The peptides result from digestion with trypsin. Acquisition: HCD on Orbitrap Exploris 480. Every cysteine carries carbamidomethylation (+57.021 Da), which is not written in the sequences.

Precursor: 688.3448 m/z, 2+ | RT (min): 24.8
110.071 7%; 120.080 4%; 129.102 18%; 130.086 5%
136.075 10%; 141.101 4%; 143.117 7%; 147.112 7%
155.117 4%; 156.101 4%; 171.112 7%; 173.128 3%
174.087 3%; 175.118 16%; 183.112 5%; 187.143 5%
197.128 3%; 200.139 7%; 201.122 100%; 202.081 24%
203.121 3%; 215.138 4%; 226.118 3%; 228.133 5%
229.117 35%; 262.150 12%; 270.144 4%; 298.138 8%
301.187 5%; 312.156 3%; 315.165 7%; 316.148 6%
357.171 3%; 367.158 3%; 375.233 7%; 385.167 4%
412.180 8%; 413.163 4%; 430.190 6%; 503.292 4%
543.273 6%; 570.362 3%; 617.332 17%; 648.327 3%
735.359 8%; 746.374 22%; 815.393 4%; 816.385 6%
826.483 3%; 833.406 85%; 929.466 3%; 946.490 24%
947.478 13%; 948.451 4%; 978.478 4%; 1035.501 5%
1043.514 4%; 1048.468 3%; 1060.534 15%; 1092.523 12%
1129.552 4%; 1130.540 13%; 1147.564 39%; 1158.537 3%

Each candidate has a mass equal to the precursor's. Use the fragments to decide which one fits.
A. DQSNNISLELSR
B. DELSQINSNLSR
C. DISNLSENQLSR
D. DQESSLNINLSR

The peptide is DISNLSENQLSR (C). Matched b and y ions: 3 for A, 3 for B, 14 for C and 3 for D.

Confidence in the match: 0.99
Fragment assignments: 201.12: a2, 833.41: y7, 1147.56: y10, 229.12: b2, 202.08: SN internal, 946.49: y8, 746.37: y6, 617.33: y5, 175.12: y1, 1060.53: y9, 1130.54: y10-NH3, 262.15: y2, 412.18: b4-H2O, 298.14: b3-H2O, 200.14: NL-CO internal, 375.23: y3, 315.17: ISN internal, 543.27: b5, 430.19: b4, 316.15: b3, 816.39: y7-NH3, 228.13: NL internal, 1043.51: y9-NH3, 815.39: y7-H2O, 1129.55: y10-H2O, 503.29: y4, 413.16: b4-NH3, 174.09: SN-CO internal, 929.47: y8-NH3